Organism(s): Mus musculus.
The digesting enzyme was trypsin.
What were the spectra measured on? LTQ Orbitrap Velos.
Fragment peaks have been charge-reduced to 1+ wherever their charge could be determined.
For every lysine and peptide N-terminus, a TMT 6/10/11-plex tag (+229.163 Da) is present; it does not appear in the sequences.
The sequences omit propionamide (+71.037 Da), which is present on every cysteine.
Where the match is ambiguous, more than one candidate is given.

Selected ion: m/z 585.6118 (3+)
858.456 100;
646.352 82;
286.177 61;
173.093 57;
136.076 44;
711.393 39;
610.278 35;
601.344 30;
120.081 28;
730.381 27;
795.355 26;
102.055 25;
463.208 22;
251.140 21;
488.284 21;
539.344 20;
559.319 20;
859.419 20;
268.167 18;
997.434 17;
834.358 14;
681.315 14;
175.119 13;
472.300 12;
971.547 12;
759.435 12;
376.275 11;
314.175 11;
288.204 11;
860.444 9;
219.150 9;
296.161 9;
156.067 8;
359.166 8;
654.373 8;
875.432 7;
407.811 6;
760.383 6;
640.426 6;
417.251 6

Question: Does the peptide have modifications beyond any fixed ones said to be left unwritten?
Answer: Nope.

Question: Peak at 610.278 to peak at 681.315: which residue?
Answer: Observed difference: 71.037. Matching residue: alanine (A). Residue mass: 71.037.

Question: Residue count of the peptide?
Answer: It contains 12 residues.

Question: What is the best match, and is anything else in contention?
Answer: ELEEETNAFNCR (0.99)

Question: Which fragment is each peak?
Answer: 610.28 is y4+, 601.34 is b3+, 120.08 is immonium F, 730.38 is b4+, 795.36 is y6+, 102.06 is immonium E, 463.21 is y3+, 859.42 is b5+, 681.32 is y5+, 175.12 is y1+, 472.30 is b2+